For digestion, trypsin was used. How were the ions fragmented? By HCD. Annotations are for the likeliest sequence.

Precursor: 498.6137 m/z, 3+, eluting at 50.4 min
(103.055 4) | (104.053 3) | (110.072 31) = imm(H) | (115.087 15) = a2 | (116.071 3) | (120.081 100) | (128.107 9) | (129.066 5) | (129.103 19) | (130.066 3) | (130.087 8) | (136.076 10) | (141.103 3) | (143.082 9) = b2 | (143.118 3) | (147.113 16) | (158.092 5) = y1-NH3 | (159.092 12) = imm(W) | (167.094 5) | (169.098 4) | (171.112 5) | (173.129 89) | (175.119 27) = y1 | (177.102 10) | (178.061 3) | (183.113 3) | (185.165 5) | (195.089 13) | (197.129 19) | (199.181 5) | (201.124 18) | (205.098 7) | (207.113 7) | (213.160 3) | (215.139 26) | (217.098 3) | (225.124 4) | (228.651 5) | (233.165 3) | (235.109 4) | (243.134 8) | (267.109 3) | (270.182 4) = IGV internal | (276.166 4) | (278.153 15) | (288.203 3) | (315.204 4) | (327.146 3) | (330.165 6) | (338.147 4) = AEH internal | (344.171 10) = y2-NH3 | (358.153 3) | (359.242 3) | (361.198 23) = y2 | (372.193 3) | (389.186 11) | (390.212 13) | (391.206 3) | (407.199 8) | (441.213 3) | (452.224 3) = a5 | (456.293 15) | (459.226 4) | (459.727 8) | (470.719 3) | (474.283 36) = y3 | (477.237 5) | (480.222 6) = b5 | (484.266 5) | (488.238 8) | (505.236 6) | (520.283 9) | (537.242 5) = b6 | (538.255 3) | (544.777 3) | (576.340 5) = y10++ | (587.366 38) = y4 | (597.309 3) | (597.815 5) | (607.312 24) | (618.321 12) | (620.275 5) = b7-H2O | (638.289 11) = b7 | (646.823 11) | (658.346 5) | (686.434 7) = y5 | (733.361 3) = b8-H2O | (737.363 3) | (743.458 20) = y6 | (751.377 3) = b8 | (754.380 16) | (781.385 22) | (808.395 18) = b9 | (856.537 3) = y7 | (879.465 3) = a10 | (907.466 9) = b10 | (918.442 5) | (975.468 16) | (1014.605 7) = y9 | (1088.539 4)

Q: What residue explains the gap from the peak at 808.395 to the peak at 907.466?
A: Subtraction gives 99.071, which matches the residue mass of valine (V) (99.068).

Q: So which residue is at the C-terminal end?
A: Arginine (R)

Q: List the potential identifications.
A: AAAEHGTIGVLLWR
Confidence: near certain, 99%

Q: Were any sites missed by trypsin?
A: No missed sites.

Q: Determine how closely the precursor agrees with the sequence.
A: Against the calculated m/z of 498.6123, the error is +2.8 ppm.

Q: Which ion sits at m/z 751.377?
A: Ion: b8. m/z: 751.377. Corresponds to the first 8 residues (AAAEHGTI), charge 1+.

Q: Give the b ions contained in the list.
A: b2, b5, b6, b7, b8, b9 and b10.